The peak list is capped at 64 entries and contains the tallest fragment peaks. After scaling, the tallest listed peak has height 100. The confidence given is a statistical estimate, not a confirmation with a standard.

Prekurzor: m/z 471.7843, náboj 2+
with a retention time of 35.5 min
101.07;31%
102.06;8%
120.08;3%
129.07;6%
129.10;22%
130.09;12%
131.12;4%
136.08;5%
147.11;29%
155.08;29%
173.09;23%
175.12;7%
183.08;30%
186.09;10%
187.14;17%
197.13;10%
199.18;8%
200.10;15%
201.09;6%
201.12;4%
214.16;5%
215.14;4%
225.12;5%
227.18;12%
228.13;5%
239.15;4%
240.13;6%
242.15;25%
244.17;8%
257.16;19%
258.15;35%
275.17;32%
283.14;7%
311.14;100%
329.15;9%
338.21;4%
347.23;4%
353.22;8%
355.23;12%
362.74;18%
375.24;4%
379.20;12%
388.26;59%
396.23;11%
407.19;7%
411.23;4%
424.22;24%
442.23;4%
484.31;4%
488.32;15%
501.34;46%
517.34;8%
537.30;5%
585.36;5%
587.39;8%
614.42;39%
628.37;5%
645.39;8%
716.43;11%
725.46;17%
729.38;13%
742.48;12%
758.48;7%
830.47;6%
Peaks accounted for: 147.11 y1 +K, 275.17 y2 +Q, 388.26 y3 +I, 501.34 y4 +I, 614.42 y5 +L, 742.48 y6 +Q, 201.09 b2 +EA, 329.15 b3 +Q, 442.23 b4 +L, 129.10 y1-H2O, 130.09 y1-NH3, 257.16 y2-H2O, 258.15 y2-NH3, 484.31 y4-NH3, 725.46 y6-NH3, 183.08 b2-H2O, 311.14 b3-H2O, 424.22 b4-H2O, 537.30 b5-H2O, 102.06 a1, 173.09 a2, 199.18 LI-CO internal, 200.10 AQ internal, 214.16 QL-CO internal, 227.18 LI internal, 242.15 QL internal, 355.23 QLI internal, 101.07 immonium Q
Assignment: EAQLIIQK, confident
Monoisotopic mass: 941.5546 Da
Precursor mass error: -0.6 ppm
Backbone bonds with an ion: 6 of 7
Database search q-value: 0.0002
Protein: Granzyme F (Gzmf, P08883)
Taxon: Mus musculus
Order not shown by the fragments: E1-A2

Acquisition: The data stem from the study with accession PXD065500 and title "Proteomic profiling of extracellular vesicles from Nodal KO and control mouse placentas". Material from Mus musculus was analysed. Conditions of this sample: material: placental extracellular vesicles; time: embryonic day 10.5; extract: size exclusion chromatography EVs, gel band. Proteins were digested with trypsin. Mass spectrometer used: Orbitrap Fusion.